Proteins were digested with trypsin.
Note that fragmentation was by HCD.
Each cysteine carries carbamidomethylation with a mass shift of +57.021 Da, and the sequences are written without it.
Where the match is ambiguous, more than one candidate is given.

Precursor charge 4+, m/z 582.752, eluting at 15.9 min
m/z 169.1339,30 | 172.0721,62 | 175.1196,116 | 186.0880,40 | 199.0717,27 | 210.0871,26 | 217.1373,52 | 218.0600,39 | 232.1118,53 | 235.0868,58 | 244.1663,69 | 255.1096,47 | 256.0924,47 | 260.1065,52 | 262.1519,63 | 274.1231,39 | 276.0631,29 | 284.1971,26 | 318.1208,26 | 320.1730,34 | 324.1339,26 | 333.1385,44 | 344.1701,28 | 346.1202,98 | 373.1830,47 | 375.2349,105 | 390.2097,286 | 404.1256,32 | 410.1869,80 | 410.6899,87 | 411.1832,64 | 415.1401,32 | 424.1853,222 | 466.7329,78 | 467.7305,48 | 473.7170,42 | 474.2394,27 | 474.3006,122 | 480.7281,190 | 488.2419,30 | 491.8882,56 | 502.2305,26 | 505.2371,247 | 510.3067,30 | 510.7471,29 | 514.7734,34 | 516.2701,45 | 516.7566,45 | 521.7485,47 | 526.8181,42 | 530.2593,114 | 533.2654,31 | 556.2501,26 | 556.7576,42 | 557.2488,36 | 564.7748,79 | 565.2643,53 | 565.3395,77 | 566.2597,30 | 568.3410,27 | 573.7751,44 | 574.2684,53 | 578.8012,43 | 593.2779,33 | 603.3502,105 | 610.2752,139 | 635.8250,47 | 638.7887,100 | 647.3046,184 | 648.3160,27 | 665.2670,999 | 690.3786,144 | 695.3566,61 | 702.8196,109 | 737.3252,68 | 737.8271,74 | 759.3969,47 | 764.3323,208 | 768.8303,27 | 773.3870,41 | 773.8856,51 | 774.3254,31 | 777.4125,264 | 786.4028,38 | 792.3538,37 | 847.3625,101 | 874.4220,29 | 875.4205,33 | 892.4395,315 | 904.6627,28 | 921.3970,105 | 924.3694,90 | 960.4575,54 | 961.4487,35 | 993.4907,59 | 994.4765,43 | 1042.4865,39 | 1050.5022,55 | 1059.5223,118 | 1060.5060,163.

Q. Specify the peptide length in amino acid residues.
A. Peptide length = 19 residues.

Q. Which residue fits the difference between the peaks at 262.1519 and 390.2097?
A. A difference of 128.0578 is observed; it matches glutamine (Q), residue mass 128.0586.

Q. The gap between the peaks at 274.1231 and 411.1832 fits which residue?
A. Subtraction gives 137.0601, which matches the residue mass of histidine (H) (137.0589).

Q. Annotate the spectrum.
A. 665.2670 y5, 390.2097 y3, 505.2371 y4, 424.1853 b7++, 764.3323 y6, 480.7281 b8++, 610.2752 b10++, 1059.5223 b9, 175.1196 y1, 530.2593 b9++, 702.8196 b12++, 847.3625 b7, 638.7887 b11++, 346.1202 internal-CGQ, 924.3694 y7, 411.1832 b3, 262.1519 y2, 960.4575 b8, 232.1118 internal-VC-CO, 260.1065 internal-VC, 373.1830 y3-NH3, 521.7485 b9-NH3++, 333.1385 y5++, 186.0880 internal-GQ, 274.1231 b2, 218.0600 internal-CG, 1042.4865 b9-NH3, 404.1256 internal-CDQ, 774.3254 b13-NH3++, 276.0631 internal-CD, 324.1339 y5-H2O++

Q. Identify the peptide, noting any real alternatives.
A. LCHQNGHLVCGQCVCDQSR
Reliability: 0.99
Probably mixed in: NGTDSSEVSIR, charge 2, m/z 582.78; its peaks: 172.0721 b2, 375.2349 y3, 603.3502 y5, 690.3786 y6, 777.4125 y7, 892.4395 y8, 993.4907 y9, 1050.5022 y10